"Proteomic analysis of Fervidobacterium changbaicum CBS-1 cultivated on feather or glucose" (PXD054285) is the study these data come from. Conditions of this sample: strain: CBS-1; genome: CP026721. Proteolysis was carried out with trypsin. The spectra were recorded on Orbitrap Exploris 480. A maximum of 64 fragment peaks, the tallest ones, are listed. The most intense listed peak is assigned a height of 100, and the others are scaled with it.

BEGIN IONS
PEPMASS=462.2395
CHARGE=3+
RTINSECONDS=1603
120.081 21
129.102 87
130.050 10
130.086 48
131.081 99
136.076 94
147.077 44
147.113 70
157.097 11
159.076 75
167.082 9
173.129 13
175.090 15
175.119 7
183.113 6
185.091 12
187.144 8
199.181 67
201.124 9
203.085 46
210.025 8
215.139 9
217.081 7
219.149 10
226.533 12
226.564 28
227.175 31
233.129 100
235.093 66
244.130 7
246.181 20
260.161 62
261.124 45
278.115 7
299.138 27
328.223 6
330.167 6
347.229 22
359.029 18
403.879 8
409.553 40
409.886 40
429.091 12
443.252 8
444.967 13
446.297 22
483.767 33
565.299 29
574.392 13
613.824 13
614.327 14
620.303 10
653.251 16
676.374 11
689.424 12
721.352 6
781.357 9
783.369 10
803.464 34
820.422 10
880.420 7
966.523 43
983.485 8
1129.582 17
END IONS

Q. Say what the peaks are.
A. 147.113: y1 +K; 246.181: y2 +V; 347.229: y3 +T; 446.297: y4 +V; 574.392: y5 +K; 689.424: y6 +D; 803.464: y7 +N; 966.523: y8 +Y; 483.767: y8^2+; 1129.582: y9 +Y; 565.299: y9^2+; 613.824: y10^2+ +P; 409.553: y10^3+; 159.076: b2 +AS; 129.102: y1-H2O; 130.086: y1-NH3; 215.139: y4-NH3^2+; 131.081: a2; 781.357: internal PYYNDK; 136.076: imm Y; 409.886: y10^3+ isotope; 614.327: y10^2+ isotope

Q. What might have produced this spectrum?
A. ASPYYNDKVTVK
ID confidence: 99%